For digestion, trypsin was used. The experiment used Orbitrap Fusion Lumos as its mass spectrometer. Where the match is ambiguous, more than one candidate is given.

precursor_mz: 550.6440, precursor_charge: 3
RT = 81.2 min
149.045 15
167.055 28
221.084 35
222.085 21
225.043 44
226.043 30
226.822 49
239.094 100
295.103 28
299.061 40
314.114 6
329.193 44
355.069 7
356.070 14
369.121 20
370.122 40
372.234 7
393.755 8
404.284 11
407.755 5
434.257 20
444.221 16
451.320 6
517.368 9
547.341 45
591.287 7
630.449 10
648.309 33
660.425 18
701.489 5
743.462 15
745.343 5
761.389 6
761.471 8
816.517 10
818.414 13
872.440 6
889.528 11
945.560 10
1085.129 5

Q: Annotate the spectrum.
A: [(329.19, "y3"), (444.22, "y4"), (591.29, "y5"), (648.31, "y6"), (761.39, "y7"), (818.41, "y8"), (434.26, "b1"), (547.34, "b2"), (660.43, "b3"), (761.47, "b4"), (889.53, "b6"), (743.46, "b4-H2O")]

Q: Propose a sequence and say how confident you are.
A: [+304.2071]-ELLTAGLGFN[+0.9840]GPR
Match confidence: 99%